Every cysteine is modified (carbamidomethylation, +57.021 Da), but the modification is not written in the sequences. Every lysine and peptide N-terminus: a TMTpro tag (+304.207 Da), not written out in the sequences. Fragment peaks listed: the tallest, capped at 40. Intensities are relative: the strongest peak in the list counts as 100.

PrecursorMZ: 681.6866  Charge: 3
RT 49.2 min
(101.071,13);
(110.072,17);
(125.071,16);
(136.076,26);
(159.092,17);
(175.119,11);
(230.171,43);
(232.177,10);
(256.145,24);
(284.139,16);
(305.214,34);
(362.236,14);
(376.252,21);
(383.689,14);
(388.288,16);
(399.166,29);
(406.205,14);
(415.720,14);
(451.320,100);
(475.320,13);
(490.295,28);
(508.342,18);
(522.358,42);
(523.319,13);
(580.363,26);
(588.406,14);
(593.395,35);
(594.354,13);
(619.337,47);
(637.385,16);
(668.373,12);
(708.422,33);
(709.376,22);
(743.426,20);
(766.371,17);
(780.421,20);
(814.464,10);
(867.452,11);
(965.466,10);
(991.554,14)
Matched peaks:
451.320  y1
522.358  y2
593.395  y3
708.422  y4
991.554  y6
362.236  b1
490.295  b2
619.337  b3
766.371  b4
965.466  b6
256.145  internal PW-CO
284.139  internal PW
399.166  internal PWD
101.071  imm Q
159.092  imm W
305.214  tag ion
ID: GQEM(+15.99)QASPWDAAK
Match probability: 99%
Could also be: none found
Error: -0.4 ppm
Intensity explained: 54%
Bonds covered: 10 of 12
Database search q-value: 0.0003
Precursor neutral mass: 2042.038 Da
Likely interfering peptide: AFADASM(+15.99)NTAYEK (3+), giving b2 523.319, y2 580.363, b3 594.354, y3 743.426, b5 780.421, y4 814.464, b6 867.452

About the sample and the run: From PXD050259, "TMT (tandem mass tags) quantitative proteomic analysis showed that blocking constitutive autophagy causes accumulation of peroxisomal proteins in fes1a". Derived from Arabidopsis thaliana. Recorded for this sample: material: seedlings; medium: MS solid medium. The digestion used trypsin. MS/MS on Q Exactive HF, fragmentation by HCD.